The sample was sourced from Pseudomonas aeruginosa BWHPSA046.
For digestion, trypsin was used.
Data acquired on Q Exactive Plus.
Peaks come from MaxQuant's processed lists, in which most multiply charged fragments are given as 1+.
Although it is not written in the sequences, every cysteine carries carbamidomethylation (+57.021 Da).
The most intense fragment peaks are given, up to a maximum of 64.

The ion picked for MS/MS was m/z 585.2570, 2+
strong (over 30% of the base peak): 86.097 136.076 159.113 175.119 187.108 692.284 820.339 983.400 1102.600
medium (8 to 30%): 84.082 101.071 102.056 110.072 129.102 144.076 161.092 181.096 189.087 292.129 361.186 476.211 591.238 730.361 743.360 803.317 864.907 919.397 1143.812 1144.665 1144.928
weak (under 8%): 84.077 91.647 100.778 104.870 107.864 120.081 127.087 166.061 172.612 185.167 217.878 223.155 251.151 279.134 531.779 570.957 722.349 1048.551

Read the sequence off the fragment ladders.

For precursor m/z 585.2570 and charge 2+: neutral mass 1168.499 Da.

The y-ion series, read from the C-terminus, with a start of 19.018 (water plus a proton):
y1 175.119: +156.101 = R
y 361.186: +186.067 = a gap consistent with W, or A + D, or E + G
y 476.211: +115.025 = D
y 591.238: +115.027 = D
y 692.284: +101.046 = T
y 820.339: +128.055 = Q
y 983.400: +163.061 = Y
Remainder from the last y ion to MH+: 186.11 = a gap consistent with S + V

Sequence with mass gaps: <gap 186.11>YQTDD<gap 186.067>R.

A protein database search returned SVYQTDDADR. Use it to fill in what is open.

The gap of 186.11 is SV, calculated 186.100.
The gap of 186.067 is AD, calculated 186.064.
Total: 1168.500 Da calculated, 1168.499 Da from the precursor.

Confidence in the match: 0.99
Assigned peaks: 175.119: y1 | 361.186: y3 | 476.211: y4 | 591.238: y5 | 692.284: y6 | 820.339: y7 | 983.400: y8 | 187.108: b2 | 803.317: y7-NH3 | 159.113: a2 | 292.129: internal YQ | 101.071: immonium Q | 136.076: immonium Y